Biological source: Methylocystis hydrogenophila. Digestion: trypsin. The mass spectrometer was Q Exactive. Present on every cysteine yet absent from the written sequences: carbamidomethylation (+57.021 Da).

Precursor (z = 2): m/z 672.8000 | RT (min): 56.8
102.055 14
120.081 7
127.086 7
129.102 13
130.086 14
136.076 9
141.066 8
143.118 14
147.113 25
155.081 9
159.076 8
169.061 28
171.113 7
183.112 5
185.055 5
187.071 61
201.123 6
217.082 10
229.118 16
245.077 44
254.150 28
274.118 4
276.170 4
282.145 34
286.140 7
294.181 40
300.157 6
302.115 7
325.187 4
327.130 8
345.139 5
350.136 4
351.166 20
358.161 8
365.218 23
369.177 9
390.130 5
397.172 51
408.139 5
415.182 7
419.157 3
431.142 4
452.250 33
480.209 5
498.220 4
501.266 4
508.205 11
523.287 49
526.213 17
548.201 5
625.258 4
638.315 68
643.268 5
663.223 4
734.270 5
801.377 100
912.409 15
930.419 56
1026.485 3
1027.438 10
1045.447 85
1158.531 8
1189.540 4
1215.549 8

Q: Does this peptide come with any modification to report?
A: Nope.

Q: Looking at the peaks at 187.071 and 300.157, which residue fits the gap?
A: For a gap of 113.086, the match is leucine or isoleucine (L/I), with residue mass 113.084.

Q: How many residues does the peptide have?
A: It contains 12 residues.

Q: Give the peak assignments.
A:
y1: 147.113
y2: 294.181
y3: 365.218
y4: 452.250
y5: 523.287
y6: 638.315
y7: 801.377
y8: 930.419
y9: 1045.447
y10: 1158.531
y11: 1215.549
b2: 187.071
b3: 300.157
b4: 415.182
y1-H2O: 129.102
y1-NH3: 130.086
y2-H2O: 276.170
y8-H2O: 912.409
y9-H2O: 1027.438
b2-H2O: 169.061
b3-H2O: 282.145
b4-H2O: 397.172
b5-H2O: 526.213
a1: 102.055
a2: 159.076
int(GL-CO): 143.118
int(GL): 171.113
int(LD-CO): 201.123
int(DE-CO): 217.082
int(LD): 229.118
int(DE): 245.077
int(GLD): 286.140
int(DASA): 345.139
int(YDA): 350.136
int(LDE): 358.161
int(DEY-H2O): 390.130
int(DEY): 408.139
imm. F: 120.081
imm. Y: 136.076

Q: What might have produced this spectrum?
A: EGLDEYDASAFK
Probability: 0.99

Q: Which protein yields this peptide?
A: SRPBCC family protein (F7D13_08065, A0ABX6EGT5, Methylocystis rosea), residues 83 to 94; the same sequence is also encoded elsewhere (other genes: 1).